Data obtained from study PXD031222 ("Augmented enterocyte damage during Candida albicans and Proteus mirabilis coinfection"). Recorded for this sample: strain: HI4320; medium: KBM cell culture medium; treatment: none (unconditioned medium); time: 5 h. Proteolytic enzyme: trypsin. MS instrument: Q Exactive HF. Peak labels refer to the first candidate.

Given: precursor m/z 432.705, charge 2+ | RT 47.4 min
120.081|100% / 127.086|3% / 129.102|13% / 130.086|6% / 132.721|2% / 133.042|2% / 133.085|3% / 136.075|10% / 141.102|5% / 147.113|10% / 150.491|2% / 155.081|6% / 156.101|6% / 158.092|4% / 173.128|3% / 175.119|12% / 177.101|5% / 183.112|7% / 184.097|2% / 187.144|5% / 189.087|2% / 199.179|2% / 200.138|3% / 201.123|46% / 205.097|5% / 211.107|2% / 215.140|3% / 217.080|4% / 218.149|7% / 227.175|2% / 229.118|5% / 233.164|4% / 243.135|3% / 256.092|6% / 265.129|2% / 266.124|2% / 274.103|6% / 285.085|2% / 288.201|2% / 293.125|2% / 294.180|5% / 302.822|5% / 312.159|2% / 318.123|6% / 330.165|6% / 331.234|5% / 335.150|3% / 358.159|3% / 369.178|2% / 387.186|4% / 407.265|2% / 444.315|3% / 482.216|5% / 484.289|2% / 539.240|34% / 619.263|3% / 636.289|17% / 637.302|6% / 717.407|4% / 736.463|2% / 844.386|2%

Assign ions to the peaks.
175.119 y1 +R, 335.150 y2 +C[Carbamidomethyl], 482.216 y3 +F, 539.240 y4 +G, 636.289 y5 +P, 229.118 b2 +DI, 158.092 y1-NH3, 318.123 y2-NH3, 619.263 y5-NH3, 211.107 b2-H2O, 201.123 a2, 127.086 internal-PG-CO, 155.081 internal-PG, 177.101 internal-GF-CO, 205.097 internal-GF, 120.081 Imm-F, 133.042 Imm-C(cam)

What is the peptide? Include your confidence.
1. DIPGFC[Carbamidomethyl]R, almost certain

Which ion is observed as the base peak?
m/z: 120.081 | Ion: Imm-F | Description: the immonium ion of phenylalanine

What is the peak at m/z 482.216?
It is y3 at m/z 482.216: the last 3 residues (FCR), charge 1+.